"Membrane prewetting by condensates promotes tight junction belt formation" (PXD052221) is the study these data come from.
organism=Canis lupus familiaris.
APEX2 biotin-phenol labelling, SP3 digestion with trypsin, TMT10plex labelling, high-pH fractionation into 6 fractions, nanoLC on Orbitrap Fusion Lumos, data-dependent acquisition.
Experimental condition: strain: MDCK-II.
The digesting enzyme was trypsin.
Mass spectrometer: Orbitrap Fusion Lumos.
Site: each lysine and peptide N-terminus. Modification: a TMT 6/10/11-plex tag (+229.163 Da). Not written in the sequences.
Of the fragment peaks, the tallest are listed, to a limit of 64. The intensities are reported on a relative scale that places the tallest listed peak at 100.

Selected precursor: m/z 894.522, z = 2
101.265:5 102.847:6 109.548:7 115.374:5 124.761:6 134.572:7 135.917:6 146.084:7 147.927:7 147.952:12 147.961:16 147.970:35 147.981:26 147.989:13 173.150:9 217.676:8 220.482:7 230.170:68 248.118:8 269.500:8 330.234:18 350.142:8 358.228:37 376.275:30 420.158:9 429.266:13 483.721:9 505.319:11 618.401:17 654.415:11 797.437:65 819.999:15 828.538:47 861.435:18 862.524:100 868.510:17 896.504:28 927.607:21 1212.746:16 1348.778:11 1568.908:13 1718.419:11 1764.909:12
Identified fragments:
862.524 → precursor-CH4SO++
230.170 → intact tag
797.437 → b6-CH4SO
828.538 → y5
358.228 → b1
376.275 → y1
896.504 → b7-CH4SO
927.607 → y6
861.435 → b6
330.234 → a1
618.401 → y3
1212.746 → y9
429.266 → b2
505.319 → y2
Proposed peptides:
1. QAM[Oxidation]GLDVPIIEK (confident, 99%)
Modified residues: oxidation on M3
Monoisotopic mass: 1787.0269 Da
Share of listed intensity explained: 61%
Bond coverage: 8 of 11
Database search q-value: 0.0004
Protein match: Inositol polyphosphate-5-phosphatase F (INPP5F, A0A8I3P4E4)
Position in protein: 749-760
Species: Canis lupus
Precursor neutral mass: 1787.029 Da